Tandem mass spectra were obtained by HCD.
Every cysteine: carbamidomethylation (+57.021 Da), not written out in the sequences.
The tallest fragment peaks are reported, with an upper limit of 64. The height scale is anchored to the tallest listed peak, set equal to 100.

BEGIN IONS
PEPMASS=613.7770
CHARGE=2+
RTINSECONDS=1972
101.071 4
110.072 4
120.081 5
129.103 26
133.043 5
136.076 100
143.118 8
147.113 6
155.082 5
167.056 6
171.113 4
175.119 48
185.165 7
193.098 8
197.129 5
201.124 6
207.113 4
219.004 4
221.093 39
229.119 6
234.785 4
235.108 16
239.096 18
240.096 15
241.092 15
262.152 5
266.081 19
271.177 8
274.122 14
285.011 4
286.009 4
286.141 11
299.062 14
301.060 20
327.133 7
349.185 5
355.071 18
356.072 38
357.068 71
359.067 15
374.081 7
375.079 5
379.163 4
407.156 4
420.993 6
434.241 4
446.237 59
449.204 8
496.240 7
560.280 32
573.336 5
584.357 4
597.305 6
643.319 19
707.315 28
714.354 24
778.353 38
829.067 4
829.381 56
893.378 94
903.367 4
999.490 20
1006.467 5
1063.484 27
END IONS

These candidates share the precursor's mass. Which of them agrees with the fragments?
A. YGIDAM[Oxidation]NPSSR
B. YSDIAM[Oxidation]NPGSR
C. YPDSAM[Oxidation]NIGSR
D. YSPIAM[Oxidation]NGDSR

The answer is A. For the b and y ions, the match counts are 12 for A, 3 for B, 3 for C and 3 for D.

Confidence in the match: 0.99
Peaks accounted for:
| m/z | ion |
|---|---|
| 136.076 | immonium Y |
| 143.118 | GI-CO internal |
| 171.113 | GI internal |
| 175.119 | y1 |
| 193.098 | a2 |
| 201.124 | ID-CO internal |
| 221.093 | b2 |
| 229.119 | ID internal |
| 262.152 | y2 |
| 286.141 | GID internal |
| 349.185 | y3 |
| 446.237 | y4 |
| 449.204 | b4 |
| 560.280 | y5 |
| 643.319 | y6-CH4SO |
| 707.315 | y6 |
| 714.354 | y7-CH4SO |
| 778.353 | y7 |
| 829.381 | y8-CH4SO |
| 893.378 | y8 |
| 999.490 | y10-CH4SO |
| 1006.467 | y9 |
| 1063.484 | y10 |